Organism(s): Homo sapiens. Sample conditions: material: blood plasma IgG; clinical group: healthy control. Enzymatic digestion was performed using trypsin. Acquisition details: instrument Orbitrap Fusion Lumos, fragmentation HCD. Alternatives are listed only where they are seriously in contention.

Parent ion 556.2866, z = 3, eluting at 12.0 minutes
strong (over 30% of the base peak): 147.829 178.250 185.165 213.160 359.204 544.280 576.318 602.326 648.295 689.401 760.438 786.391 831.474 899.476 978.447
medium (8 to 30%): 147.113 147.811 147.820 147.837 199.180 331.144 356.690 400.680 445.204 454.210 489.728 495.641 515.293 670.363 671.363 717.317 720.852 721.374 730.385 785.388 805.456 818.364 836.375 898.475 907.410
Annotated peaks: 147.113 y1 +K | 576.318 y5 | 689.401 y6 +L | 760.438 y7 +A | 831.474 y8 +A | 648.295 b6 | 836.375 b8 +ST | 907.410 b9 +A | 454.210 b9^2 | 978.447 b10 +A | 489.728 b10^2 | 717.317 b7-H2O | 818.364 b8-H2O | 445.204 b9-H2O^2 | 185.165 int. LV-CO | 213.160 int. LV | 331.144 int. LGC[Carbamidomethyl]
Candidates, best first:
1. SRSTSESTAALGC[Carbamidomethyl]LVK (prob. 90%)
Molecular formula: C67H119N21O26S
Calculated mass: 1665.8356 Da
Error: +1.4 ppm
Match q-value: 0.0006
Neutral mass: 1665.838 Da
Stretches of unproven order: S1-E6, S7-T8, G12-V15